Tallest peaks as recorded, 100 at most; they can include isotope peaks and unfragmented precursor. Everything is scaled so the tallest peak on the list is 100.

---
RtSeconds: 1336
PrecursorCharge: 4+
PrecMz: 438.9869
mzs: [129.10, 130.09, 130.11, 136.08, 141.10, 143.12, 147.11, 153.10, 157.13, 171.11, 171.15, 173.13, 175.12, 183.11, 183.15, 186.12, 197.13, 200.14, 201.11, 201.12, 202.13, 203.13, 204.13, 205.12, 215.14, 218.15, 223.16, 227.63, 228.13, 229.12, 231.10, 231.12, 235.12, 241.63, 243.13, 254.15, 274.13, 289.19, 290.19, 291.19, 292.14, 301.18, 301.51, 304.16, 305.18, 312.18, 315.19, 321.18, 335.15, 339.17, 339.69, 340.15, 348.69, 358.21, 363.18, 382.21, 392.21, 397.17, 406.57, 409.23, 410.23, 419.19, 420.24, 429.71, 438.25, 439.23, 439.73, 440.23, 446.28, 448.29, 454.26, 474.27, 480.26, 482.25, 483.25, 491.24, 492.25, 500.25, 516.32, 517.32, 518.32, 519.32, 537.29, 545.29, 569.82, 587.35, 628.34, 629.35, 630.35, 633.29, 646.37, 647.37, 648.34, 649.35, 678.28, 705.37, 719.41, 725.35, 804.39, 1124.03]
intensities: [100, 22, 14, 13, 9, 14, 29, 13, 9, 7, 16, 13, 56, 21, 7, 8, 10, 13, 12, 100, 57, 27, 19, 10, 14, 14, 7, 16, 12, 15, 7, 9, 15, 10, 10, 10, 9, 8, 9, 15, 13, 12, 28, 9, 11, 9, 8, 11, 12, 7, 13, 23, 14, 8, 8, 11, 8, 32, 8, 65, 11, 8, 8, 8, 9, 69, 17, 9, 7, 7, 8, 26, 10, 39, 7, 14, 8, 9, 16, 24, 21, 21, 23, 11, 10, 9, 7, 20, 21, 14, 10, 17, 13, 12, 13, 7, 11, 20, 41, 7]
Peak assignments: 147.11 = y1 | 305.18 = y3 | 491.24 = y5 | 725.35 = y7 | 363.18 = y7(2+) | 229.12 = b2 | 500.25 = b4 | 129.10 = y1-H2O | 130.09 = y1-NH3 | 186.12 = y2-H2O | 482.25 = b4-H2O | 241.63 = b4-H2O(2+) | 292.14 = b5-H2O(2+) | 392.21 = b7-H2O(2+) | 201.12 = a2 | 130.11 = y1-H2O iso1 | 483.25 = b4-H2O iso1 | 492.25 = y5 iso1
Best hit: EVRDTSLKVPHGETGK
Match probability: 90%
Error: +1.1 ppm
Residues whose order the peaks leave open: E1-V2, R3-D4, T5-V9, P10-H11, G12-E13, T14-G15

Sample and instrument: The sample analysed here came from Streptomyces peucetius subsp. caesius. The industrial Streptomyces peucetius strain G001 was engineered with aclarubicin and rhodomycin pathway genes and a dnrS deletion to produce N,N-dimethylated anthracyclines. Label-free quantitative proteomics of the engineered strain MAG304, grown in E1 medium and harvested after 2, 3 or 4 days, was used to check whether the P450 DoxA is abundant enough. Biomass lysed in SDS buffer, chloroform-methanol precipitation, RapiGest, DTT/iodoacetamide, trypsin digestion, StageTip C18 desalting; nanoLC (HSS T3 C18) on Q Exactive HF, positive DDA, MaxQuant LFQ. Cleavage enzyme: trypsin. Instrument = Q Exactive HF; fragmentation = HCD.